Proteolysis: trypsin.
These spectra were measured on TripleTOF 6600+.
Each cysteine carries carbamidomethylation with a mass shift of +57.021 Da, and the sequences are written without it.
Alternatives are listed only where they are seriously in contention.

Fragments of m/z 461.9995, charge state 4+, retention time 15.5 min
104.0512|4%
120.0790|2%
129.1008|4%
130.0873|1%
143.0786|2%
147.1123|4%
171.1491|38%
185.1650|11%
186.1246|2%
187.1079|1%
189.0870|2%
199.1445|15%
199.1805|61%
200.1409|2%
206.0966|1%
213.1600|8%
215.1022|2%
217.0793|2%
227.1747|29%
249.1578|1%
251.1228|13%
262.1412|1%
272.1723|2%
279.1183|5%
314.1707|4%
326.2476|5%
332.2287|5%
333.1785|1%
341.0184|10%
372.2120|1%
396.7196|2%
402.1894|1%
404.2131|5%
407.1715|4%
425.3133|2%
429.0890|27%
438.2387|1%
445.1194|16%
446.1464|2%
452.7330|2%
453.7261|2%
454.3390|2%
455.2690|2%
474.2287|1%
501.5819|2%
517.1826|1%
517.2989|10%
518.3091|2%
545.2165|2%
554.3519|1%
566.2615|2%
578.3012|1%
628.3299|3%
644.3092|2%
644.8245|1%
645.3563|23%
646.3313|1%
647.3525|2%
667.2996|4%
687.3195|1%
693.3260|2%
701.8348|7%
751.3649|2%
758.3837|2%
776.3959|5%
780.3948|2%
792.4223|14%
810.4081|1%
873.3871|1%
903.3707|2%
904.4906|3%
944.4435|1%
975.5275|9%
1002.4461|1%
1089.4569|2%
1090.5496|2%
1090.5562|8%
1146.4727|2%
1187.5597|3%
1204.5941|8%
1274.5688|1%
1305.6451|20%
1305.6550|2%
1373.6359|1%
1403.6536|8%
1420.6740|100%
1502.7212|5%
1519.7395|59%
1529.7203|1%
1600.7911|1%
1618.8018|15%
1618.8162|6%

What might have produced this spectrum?
IIVVDTNDAKEEWGKK
Chance of being right: 0.99

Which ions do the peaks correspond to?
147.11: y1, 332.23: y3, 518.31: y4, 647.35: y5, 776.40: y6, 904.49: y7, 975.53: y8, 1090.55: y9, 1204.59: y10, 1305.65: y11, 1420.67: y12, 474.23: y12^3, 1519.74: y13, 1618.80: y14, 227.17: b2, 326.25: b3, 425.31: b4, 129.10: y1-H2O, 130.09: y1-NH3, 758.38: y6-H2O, 1187.56: y10-NH3, 1403.65: y12-NH3, 701.83: y12-H2O^2, 1502.72: y13-NH3, 751.36: y13-H2O^2, 1600.79: y14-H2O, 199.18: a2, 171.15: VV-CO internal, 185.17: IV-CO internal, 186.12: GK internal, 187.11: VD-CO internal, 199.14: VV internal, 200.14: AK internal, 213.16: IV internal, 215.10: VD internal, 314.17: VVD internal

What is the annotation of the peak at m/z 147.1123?
At m/z 147.1123 the ion is y1, which denotes the last residue (K), charge 1+.

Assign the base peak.
The peak at m/z 1420.6740 is assigned to y12, which represents the last 12 residues (DTNDAKEEWGKK), charge 1+.

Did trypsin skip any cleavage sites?
2 left uncut: after K10 and K15.